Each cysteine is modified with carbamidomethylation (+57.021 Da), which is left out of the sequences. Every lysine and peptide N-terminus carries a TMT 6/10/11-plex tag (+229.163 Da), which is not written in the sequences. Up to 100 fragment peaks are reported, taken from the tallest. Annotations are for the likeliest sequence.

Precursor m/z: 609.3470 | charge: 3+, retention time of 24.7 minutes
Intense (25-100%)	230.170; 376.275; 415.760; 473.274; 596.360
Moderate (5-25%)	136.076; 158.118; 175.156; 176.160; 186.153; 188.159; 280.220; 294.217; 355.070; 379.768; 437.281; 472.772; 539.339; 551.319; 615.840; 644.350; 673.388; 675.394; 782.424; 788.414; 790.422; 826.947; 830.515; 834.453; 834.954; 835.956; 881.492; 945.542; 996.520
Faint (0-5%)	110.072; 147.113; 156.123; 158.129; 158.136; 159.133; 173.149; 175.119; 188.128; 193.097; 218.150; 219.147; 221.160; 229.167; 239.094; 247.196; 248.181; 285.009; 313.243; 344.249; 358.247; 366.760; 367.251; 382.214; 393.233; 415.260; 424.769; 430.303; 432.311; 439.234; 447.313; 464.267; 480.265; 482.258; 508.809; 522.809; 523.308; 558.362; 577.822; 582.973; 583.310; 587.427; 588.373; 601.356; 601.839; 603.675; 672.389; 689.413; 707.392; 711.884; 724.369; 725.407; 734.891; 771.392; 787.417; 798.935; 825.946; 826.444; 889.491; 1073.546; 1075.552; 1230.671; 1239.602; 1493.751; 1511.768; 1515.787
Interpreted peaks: 376.275 is y1 +K; 539.339 is y2 +Y; 596.360 is y3 +G; 725.407 is y4 +E; 782.424 is y5 +G; 522.809 is b5++; 551.319 is b6++ +G; 1230.671 is b7 +E; 615.840 is b7++; 644.350 is b8++ +G; 707.392 is y4-H2O; 603.675 is prec-NH3+++; 136.076 is imm(Y); 230.170 is cleaved tag; 523.308 is b5++ iso1
Ranking:
1. SEP(+15.99)KQGEGYK	favoured
Precursor neutral mass: 1825.019 Da

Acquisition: organism=Mus musculus. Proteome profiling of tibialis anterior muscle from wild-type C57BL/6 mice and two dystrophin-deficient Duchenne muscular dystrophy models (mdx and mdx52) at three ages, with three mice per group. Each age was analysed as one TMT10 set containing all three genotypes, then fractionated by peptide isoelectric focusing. Digestion enzyme: trypsin. These are HCD spectra acquired on Q Exactive.